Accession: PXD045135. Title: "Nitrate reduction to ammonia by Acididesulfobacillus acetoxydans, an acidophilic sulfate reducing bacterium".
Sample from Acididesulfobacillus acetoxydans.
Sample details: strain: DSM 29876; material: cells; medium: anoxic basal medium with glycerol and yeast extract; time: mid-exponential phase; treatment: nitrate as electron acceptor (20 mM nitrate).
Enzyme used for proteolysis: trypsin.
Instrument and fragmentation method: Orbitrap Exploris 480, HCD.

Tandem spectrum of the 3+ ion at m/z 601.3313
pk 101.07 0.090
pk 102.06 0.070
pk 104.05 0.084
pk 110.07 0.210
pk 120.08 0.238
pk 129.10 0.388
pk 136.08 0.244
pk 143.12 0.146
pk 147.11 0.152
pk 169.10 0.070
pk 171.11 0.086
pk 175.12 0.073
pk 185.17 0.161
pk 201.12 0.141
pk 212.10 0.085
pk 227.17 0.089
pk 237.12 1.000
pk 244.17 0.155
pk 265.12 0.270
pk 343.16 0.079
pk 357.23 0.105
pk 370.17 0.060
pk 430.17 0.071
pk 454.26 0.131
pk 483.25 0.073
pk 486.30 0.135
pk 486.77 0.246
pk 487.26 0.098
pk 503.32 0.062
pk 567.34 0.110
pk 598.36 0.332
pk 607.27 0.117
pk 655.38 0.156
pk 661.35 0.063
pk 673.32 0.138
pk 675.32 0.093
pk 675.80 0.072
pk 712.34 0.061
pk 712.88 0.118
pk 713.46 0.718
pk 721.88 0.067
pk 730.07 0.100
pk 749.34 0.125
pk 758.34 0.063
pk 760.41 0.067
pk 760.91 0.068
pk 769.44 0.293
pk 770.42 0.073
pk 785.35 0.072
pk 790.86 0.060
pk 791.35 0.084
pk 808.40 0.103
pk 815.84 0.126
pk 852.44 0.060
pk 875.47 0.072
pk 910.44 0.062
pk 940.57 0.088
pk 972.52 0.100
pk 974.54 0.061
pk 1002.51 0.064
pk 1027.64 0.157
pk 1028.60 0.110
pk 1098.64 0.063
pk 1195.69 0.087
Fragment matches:
147.11 → y1
503.32 → y4
713.46 → y6
357.23 → y6^2+
940.57 → y8
1027.64 → y9
1098.64 → y10
1195.69 → y11
598.36 → y11^2+
655.38 → y12^2+
712.88 → y13^2+
769.44 → y14^2+
265.12 → b2
607.27 → b5
129.10 → y1-H2O
486.30 → y4-NH3
760.91 → y14-NH3^2+
758.34 → b7-NH3
237.12 → a2
169.10 → internal PA
212.10 → internal NP
343.16 → internal LDN
370.17 → internal NPAS
454.26 → internal PLDK
136.08 → immonium Y
Interpretation: TYLDNPASNIPLDKIK [secure, 99%]
Modifications: none
Formula: C81H132N20O26
Bond coverage: 10 of 15
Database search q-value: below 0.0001
From protein: Bacterial periplasmic spermidine/putrescine-binding protein (DEACI_2782, A0A8S0Y4X4)
Precursor neutral mass: 1800.972 Da
Order not fixed by the main ion series: T1-Y2, N9-I10, P11-L12, D13-I15